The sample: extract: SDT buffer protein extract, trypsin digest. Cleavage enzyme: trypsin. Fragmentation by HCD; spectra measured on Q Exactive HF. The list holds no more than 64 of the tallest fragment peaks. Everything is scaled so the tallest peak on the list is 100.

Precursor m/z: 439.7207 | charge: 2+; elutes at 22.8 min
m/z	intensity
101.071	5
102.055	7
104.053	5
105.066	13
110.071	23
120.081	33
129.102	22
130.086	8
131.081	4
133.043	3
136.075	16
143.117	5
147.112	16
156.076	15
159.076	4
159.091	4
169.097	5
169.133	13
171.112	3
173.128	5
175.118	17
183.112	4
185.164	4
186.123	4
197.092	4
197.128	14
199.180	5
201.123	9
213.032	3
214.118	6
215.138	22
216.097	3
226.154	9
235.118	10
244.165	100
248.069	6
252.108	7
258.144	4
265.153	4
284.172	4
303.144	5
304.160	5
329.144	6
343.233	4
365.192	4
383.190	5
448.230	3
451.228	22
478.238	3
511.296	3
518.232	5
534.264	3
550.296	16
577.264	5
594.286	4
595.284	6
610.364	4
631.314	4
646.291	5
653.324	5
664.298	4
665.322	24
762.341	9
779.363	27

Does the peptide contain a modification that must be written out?
None to report.

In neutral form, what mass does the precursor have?
877.427 Da = 2 × (m/z − 1.00728).

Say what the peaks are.
ion	m/z
imm E	102.06
imm F	120.08
y_1	175.12
a_2	186.12
b_2-NH3	197.09
b_2	214.12
y_2	304.16
b_3	329.14
y_3	451.23
y_4	550.30
y_5	665.32
y_6-NH3	762.34
y_6	779.36

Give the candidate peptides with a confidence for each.
VNDVFER
Assignment confidence: 99%
Close rivals: none close

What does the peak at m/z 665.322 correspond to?
The peak at m/z 665.322 belongs to y_5, i.e. the last 5 residues (DVFER), charge 1+.